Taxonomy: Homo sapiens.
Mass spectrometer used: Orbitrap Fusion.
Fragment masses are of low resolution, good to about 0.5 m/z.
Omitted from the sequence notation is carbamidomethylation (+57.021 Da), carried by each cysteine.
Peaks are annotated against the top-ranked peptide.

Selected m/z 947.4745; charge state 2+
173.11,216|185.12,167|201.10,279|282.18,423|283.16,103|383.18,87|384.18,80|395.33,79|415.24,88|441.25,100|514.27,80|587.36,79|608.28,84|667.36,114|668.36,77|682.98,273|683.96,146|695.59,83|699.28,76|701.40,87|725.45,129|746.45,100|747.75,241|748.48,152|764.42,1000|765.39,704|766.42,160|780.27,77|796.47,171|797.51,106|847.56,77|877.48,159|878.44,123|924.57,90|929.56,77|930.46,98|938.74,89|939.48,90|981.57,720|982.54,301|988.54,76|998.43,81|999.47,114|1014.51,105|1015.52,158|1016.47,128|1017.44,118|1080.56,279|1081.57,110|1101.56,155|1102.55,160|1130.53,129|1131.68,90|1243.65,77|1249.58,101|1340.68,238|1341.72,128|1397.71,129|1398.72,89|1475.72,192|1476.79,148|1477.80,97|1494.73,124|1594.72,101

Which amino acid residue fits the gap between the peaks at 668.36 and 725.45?
With a residue mass of 57.02, glycine (G) matches the gap of 57.09.

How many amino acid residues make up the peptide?
Number of residues: 20.

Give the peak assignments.
  185.12 y1+
  282.18 y2+
  383.18 b5-NH3+
  395.33 y3+
  668.36 y6+
  699.28 y14++
  725.45 y7+
  796.47 y8+
  797.51 y8+ iso1
  924.57 y9+
  938.74 p-H2O++
  981.57 y10+
  982.54 y10+ iso1
  1080.56 y11+
  1081.57 y11+ iso1
  1243.65 y12+
  1340.68 y13+
  1341.72 y13+ iso1
  1397.71 y14+
  1494.73 y15+
  1594.72 b18-H2O+

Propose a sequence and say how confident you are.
{"NGNGGPGPYVGQAGTATLPR[+10.0083]": 0.99}

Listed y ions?
y1, y2, y3, y6, y7, y8, y9, y10, y11, y12, y13, y14 and y15.

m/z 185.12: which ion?
The ion y1+ accounts for m/z 185.12: the last residue (R), charge 1+.

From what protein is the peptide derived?
Catenin delta-1 (CTNND1, O60716), residues 185 to 204.